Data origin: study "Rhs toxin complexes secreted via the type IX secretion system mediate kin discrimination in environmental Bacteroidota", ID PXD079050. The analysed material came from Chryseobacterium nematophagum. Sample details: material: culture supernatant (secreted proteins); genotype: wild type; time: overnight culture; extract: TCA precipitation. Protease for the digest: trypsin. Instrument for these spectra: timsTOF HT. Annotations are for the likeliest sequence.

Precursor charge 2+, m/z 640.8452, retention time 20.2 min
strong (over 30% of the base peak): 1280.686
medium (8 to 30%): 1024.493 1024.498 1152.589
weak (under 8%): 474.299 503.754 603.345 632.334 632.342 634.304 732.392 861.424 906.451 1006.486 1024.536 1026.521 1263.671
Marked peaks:
y4 474.299
y5 +E 603.345
y6 +E 732.392
y7 +E 861.424
y8 +Y 1024.493
y9 +K 1152.589
b7 906.451
y8-H2O 1006.486
y8-H2O++ 503.754
parent-NH3++ 632.334
parent 1280.686
Interpretation: KKYEEEVSLR
Confidence: confident
PTMs: none | Monoisotopic mass: 1279.6772 Da | Explained intensity: 88% | Backbone bonds with an ion: 7 of 9 | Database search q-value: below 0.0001 | Precursor neutral mass: 1279.676 Da | Residues the ladder does not order: S8-R10